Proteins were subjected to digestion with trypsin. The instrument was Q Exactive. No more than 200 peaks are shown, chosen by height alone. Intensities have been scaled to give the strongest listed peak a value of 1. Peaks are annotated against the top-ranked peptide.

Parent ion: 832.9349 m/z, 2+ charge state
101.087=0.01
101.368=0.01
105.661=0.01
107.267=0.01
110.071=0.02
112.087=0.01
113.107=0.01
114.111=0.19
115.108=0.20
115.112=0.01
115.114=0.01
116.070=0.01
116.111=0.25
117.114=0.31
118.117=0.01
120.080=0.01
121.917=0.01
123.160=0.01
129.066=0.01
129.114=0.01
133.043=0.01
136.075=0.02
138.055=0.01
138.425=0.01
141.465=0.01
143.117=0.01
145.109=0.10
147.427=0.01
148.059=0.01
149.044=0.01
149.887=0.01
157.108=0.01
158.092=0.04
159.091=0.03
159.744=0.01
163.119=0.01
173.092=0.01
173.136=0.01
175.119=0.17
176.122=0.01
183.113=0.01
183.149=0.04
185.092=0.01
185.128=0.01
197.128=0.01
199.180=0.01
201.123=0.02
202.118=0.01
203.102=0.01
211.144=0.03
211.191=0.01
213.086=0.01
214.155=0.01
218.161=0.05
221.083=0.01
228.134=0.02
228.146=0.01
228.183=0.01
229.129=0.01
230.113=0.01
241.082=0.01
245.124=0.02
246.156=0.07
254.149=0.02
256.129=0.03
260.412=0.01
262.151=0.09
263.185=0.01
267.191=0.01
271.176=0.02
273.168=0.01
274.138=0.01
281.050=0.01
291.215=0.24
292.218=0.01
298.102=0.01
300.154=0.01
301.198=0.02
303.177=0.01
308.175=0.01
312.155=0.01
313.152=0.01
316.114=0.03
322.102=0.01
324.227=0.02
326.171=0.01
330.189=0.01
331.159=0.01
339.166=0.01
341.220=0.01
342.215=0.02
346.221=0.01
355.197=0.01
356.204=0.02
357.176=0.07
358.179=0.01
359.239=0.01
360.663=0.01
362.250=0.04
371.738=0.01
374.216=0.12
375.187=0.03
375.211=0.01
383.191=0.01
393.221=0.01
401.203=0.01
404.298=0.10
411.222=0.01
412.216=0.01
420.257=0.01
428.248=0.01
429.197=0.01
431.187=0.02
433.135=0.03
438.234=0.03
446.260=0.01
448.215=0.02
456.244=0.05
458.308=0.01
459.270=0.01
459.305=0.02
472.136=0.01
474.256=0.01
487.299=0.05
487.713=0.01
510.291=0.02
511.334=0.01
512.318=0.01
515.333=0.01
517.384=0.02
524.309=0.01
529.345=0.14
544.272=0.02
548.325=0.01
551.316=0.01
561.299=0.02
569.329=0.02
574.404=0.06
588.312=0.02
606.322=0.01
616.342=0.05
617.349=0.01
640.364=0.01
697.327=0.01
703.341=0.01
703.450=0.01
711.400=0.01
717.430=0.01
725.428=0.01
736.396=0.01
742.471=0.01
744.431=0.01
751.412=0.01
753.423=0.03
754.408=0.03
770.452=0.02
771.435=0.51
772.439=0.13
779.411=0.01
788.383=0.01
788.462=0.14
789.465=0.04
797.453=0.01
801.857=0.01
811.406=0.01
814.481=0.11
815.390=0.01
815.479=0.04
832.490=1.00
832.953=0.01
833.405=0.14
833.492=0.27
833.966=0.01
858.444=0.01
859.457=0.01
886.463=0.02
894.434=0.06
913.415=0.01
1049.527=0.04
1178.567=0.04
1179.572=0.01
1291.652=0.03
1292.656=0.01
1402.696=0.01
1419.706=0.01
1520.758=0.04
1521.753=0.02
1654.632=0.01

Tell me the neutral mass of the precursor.
Take the m/z, subtract 1.00728, multiply what remains by 2, and you get 1663.855 Da.

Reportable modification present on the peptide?
Yes. Modification list: an iTRAQ 4-plex tag on the N-terminus.

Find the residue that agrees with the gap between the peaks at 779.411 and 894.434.
Gap 115.023: aspartate (D), residue mass 115.027.

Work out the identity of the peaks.
175.119 → y1
262.151 → y2
448.215 → y4
561.299 → y5
771.435 → y7
886.463 → y8
1049.527 → y9
1178.567 → y10
1291.652 → y11
1419.706 → y12
246.156 → b1
374.216 → b2
487.299 → b3
616.342 → b4
779.411 → b5
894.434 → b6
157.108 → y1-H2O
158.092 → y1-NH3
245.124 → y2-NH3
431.187 → y4-NH3
544.272 → y5-NH3
753.423 → y7-H2O
754.408 → y7-NH3
1402.696 → y12-NH3
356.204 → b2-H2O
218.161 → a1
346.221 → a2
459.305 → a3
751.412 → a5
183.149 → int. PI-CO
185.092 → int. DP-CO
211.144 → int. PI
213.086 → int. DP
300.154 → int. LGE
324.227 → int. PIL
326.171 → int. DPI
510.291 → int. PILGE
112.087 → R-NH3 immonium
129.114 → R immonium
136.075 → Y immonium
145.109 → whole tag
114.111 → reporter ion
115.108 → reporter ion
115.112 → reporter ion
115.114 → reporter ion
116.111 → reporter ion
117.114 → reporter ion
118.117 → reporter ion iso1
176.122 → y1 iso1
617.349 → b4 iso1
772.439 → y7 iso1
1179.572 → y10 iso1
1292.656 → y11 iso1

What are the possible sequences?
(+144.10)-TQIEYDPILGESR
Posterior probability: 99%